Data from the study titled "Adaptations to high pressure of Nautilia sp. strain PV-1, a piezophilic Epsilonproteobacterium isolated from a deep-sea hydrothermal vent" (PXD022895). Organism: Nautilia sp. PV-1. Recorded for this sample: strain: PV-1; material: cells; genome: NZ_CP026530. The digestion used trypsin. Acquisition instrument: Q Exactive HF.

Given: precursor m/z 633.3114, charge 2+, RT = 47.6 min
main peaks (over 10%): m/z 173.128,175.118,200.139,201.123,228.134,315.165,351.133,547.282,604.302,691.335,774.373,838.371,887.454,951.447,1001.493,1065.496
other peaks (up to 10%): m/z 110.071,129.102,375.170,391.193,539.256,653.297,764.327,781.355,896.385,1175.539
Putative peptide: TVNIM[+15.9949]SGGVSER (99%)
Elemental formula: C50H88N16O20S
Measured neutral mass: 1264.608 Da
Order taken from the database: T1-V2, G8-V9, S10-E11
Assigned peaks: 173.128 (a2); 691.335 (y7); 838.371 (y8); 315.165 (b3); 200.139 (int. NI-28); 774.373 (y8-64); 201.123 (b2); 604.302 (y6); 1065.496 (y10); 1001.493 (y10-64); 175.118 (y1); 887.454 (y9-64); 951.447 (y9); 228.134 (int. NI); 547.282 (y5); 391.193 (y3); 375.170 (int. NIM[+15.9949])